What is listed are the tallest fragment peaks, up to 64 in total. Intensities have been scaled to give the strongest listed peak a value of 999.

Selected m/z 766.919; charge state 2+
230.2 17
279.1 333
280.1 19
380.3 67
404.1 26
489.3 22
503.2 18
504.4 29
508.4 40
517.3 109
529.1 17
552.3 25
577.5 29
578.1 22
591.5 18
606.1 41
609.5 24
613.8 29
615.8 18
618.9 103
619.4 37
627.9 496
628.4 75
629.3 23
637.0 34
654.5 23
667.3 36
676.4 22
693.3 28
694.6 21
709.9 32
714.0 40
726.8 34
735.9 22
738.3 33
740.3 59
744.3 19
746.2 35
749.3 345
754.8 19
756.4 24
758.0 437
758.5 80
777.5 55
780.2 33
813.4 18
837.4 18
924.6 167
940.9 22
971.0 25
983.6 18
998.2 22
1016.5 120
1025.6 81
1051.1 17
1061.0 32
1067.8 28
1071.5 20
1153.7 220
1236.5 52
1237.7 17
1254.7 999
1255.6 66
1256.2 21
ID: (tmtpro)-VIPYFTQTPY [near certain, 99%]
Modified residues: a TMTpro tag on the N-terminus | Monoisotopic mass: 1531.8247 Da | Explained intensity: 55% | Bonds covered: 6 of 9 | Organism: Mus musculus
Matched peaks:
279.1  y2
380.3  y3
508.4  y4
756.4  y6
1016.5  y8
517.3  b2
777.5  b4
924.6  b5
1025.6  b6
1153.7  b7
1254.7  b8
738.3  y6-H2O
489.3  a2
758.0  prec-H2O++
1255.6  b8 M+1

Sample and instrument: The specimen is from Mus musculus. Protein cleavage by trypsin. Fragment spectra were generated by CID and measured on Orbitrap Eclipse. MS2 resolution: low (0.5 m/z tolerance).